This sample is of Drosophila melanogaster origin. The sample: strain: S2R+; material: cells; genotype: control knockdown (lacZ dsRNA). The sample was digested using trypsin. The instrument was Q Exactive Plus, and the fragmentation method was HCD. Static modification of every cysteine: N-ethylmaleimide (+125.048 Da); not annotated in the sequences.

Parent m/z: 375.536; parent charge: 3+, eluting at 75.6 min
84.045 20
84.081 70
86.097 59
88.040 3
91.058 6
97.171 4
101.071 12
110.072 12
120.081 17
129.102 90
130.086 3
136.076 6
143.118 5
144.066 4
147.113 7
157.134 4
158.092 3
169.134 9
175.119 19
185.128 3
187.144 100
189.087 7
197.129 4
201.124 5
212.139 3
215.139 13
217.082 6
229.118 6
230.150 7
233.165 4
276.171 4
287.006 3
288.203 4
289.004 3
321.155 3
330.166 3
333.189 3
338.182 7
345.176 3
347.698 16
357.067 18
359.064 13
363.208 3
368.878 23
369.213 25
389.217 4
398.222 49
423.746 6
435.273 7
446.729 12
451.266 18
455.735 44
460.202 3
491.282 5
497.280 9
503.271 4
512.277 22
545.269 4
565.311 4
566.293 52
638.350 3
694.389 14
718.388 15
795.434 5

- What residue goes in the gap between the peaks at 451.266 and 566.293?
  With a residue mass of 115.027, aspartate (D) matches the gap of 115.027.

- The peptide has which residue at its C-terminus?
  Arginine (R)

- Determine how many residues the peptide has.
  9 residues in total.

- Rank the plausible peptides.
    TLDTKDLYR (99%)

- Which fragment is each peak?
  K-NH3 immonium 84.081; L/I immonium 86.097; D immonium 88.040; Y immonium 136.076; y1-NH3 158.092; y1 175.119; a2 187.144; int DT-CO 189.087; b2-H2O 197.129; int LD-CO 201.124; int TK-H2O 212.139; b2 215.139; int DT 217.082; int LD 229.118; int TK 230.150; y2-NH3 321.155; b3 330.166; y2 338.182; int DTK 345.176; y5(2+) 347.698; y6-H2O(2+) 389.217; y6(2+) 398.222; y7-H2O(2+) 446.729; y3 451.266; y7(2+) 455.735; int DTKD 460.202; y8-H2O(2+) 503.271; y8(2+) 512.277; y4 566.293; y5 694.389; y6 795.434

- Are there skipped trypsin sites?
  1: after K5.

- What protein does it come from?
  RE10805p (CG7627-RA, B3DN70), residues 39 to 47 (shared; other genes: 1).

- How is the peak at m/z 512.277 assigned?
  For m/z 512.277, the assignment is y8(2+): the last 8 residues (LDTKDLYR), charge 2+.

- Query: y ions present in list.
  y1, y2, y3, y4, y5, y6, y7 and y8.